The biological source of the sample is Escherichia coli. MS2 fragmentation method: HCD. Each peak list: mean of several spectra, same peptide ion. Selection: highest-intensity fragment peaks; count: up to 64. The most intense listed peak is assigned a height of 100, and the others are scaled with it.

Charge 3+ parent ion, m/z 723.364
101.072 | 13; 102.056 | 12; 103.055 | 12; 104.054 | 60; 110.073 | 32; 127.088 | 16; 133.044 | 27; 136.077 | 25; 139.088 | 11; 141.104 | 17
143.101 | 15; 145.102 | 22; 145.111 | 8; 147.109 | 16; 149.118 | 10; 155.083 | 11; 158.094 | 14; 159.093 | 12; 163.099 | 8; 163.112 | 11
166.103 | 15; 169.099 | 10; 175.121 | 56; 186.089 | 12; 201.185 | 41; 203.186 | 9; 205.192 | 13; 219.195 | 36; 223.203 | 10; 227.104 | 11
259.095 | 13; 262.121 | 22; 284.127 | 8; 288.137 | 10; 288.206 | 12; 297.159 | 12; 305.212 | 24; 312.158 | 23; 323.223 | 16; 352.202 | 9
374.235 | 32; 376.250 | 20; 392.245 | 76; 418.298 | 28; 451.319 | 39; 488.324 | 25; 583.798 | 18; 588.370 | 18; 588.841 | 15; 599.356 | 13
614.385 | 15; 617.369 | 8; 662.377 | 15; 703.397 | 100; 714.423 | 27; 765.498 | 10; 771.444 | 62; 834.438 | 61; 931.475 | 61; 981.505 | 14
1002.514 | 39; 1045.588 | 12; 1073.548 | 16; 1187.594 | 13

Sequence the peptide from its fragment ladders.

The precursor sits at m/z 723.364 with charge 3+, so the neutral mass is 2167.070 Da.

y series, read from the C-terminus, beginning at water plus a proton (19.018):
y1 175.121: +156.103 = R
y2 288.206: +113.085 = L/I
y4 488.324: +200.118 = a gap that could be L/I + S, or T + V
y5 617.369: +129.045 = E
y6 714.423: +97.054 = P
y7 771.444: +57.021 = G
y? 931.475: +160.031 = a gap that could be C + G
y? 1002.514: +71.039 = A
y? 1073.548: +71.034 = A
y? 1187.594: +114.046 = N
How far from the last y ion to MH+? 980.48 = a stretch of undetermined residues

b ladder (N-terminus first), start = proton (1.007):
b1 392.245: +391.238 = S with the terminal +304.21
b3 588.370: +196.125 = a gap that could be P + V
b4 703.397: +115.027 = D
b5 834.438: +131.041 = M
b6 981.505: +147.067 = F

So far the sequence reads (+304.21)-S<196.125>DMFNAA<160.031>GPE<200.118>LR, with masses in place of the unread parts. L = Leu or Ile.

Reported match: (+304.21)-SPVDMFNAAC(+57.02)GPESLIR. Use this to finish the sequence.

196.125 = PV (calculated 196.121)
160.031 = C(+57.02) (calculated 160.031)
200.118 = SL (calculated 200.116)
Peptide mass: 2167.071 Da (calculated).

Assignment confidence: secure, 99%
Annotated peaks:
  703.397 b4
  392.245 b1
  771.444 y7
  931.475 y8
  834.438 b5
  104.054 immonium M
  175.121 y1
  1002.514 y9
  714.423 y6
  133.044 immonium C(cam)
  488.324 y4
  305.212 intact tag
  312.158 int. PVD
  262.121 int. FN
  588.370 b3
  1073.548 y10
  127.088 int. GP-CO
  158.094 y1-NH3
  981.505 b6
  599.356 y5-H2O
  1187.594 y11
  102.056 immonium E
  186.089 int. NA
  288.206 y2
  227.104 int. PE
  155.083 int. GP
  284.127 int. GPE
  617.369 y5